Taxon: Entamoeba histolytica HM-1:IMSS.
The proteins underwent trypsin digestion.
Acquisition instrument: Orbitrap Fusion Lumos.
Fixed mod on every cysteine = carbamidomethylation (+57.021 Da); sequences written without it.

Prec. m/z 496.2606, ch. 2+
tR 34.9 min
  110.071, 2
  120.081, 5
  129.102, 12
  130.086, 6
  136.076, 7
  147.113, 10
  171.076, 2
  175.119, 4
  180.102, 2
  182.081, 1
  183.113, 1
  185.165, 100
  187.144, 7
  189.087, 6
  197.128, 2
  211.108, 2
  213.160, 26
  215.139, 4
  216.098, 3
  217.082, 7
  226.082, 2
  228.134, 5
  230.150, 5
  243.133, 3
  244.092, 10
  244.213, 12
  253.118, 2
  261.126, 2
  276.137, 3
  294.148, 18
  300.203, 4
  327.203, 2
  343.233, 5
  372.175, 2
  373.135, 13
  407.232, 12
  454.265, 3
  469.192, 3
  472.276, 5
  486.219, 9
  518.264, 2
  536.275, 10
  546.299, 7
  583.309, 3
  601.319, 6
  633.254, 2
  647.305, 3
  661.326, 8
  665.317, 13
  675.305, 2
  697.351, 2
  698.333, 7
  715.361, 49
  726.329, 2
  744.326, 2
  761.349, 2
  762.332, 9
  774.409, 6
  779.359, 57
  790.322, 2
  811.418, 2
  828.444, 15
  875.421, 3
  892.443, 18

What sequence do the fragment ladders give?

Precursor record: m/z 496.2606 | charge 2+ | neutral mass 990.507 Da.

y ladder, read from the C-terminal end, beginning with water plus a proton (19.018):
y1 147.113: +128.095 = K
y2 294.148: +147.035 = M(+15.99)
y3 407.232: +113.084 = L/I
y4 536.275: +129.043 = E
y5 665.317: +129.042 = E
y6 779.359: +114.042 = N
y7 892.443: +113.084 = L/I
Between the last y ion and the whole peptide (MH+): 99.07 = V

b ladder, read from the N-terminal end, beginning with a proton (1.007):
b2 213.160: +212.153 = maybe L/I + V; order not shown
b3 327.203: +114.043 = N

Matched peptide: VLNEELM(+15.99)K. Calculated mass: 990.506 Da. The masses do not tell L from I, so that choice is not read from the ladders.

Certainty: very strong, 99%
Peak labels: 185.165 a2, 779.359 y6, 715.361 y6-CH4SO, 213.160 b2, 294.148 y2, 892.443 y7, 828.444 y7-CH4SO, 665.317 y5, 373.135 int. NEE, 129.102 y1-H2O, 407.232 y3, 147.113 y1, 244.092 int. NE, 536.275 y4, 486.219 int. LNEE, 762.332 y6-NH3, 601.319 y5-CH4SO, 130.086 y1-NH3, 343.233 y3-CH4SO, 230.150 y2-CH4SO, 472.276 y4-CH4SO, 228.134 int. LN, 215.139 int. EL-CO, 647.305 y5-H2O, 243.133 int. EL, 276.137 y2-H2O, 875.421 y7-NH3, 216.098 int. NE-CO, 518.264 y4-H2O, 327.203 b3, 761.349 y6-H2O, 226.082 int. NE-H2O, 261.126 int. LM(+15.99), 372.175 int. EEL